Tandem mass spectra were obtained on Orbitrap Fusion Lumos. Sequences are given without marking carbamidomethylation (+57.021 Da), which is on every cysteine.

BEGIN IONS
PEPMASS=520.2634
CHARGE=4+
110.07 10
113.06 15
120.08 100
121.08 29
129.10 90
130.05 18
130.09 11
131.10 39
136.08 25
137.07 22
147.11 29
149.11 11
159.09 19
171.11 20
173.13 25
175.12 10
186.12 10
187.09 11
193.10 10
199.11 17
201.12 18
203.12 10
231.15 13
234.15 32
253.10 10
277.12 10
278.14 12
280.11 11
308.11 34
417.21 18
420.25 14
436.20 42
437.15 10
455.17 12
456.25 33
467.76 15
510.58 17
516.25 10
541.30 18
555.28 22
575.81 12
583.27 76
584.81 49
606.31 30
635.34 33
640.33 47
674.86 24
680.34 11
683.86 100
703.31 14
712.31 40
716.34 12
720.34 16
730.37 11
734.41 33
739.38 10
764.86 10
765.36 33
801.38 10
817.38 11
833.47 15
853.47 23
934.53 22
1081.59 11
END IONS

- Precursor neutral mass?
  2077.024 Da, found by subtracting 1.00728 from the m/z and multiplying the difference by 4.

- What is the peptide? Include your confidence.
  KFCFEPTSFTVKADSVSK
Confidence: 99%

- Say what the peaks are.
  m/z 120.08: Imm-F
m/z 129.10: y1-H2O+
m/z 130.09: y1-NH3+
m/z 147.11: y1+
m/z 171.11: PT-CO internal
m/z 173.13: TV-CO internal
m/z 199.11: PT internal
m/z 201.12: TV internal
m/z 234.15: y2+
m/z 277.12: FE internal
m/z 280.11: FC-CO internal
m/z 308.11: FC internal
m/z 420.25: y4+
m/z 436.20: b3+
m/z 437.15: CFE internal
m/z 455.17: FCF internal
m/z 456.25: y13+++
m/z 467.76: y9++
m/z 541.30: y10++
m/z 555.28: a4+
m/z 575.81: y11-H2O++
m/z 583.27: b4+
m/z 584.81: y11++
m/z 606.31: y6+
m/z 635.34: y12++
m/z 674.86: y13-H2O++
m/z 683.86: y13++
m/z 712.31: b5+
m/z 734.41: y7+
m/z 739.38: y14-H2O++
m/z 833.47: y8+
m/z 934.53: y9+
m/z 1081.59: y10+

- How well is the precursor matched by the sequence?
  The m/z should be 520.2620 in theory, so the error is +2.6 ppm.

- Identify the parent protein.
  Oxygen-evolving enhancer protein 1-1, chloroplastic (PSBO1, P23321), residues 135 to 152 (shared; other genes: 1).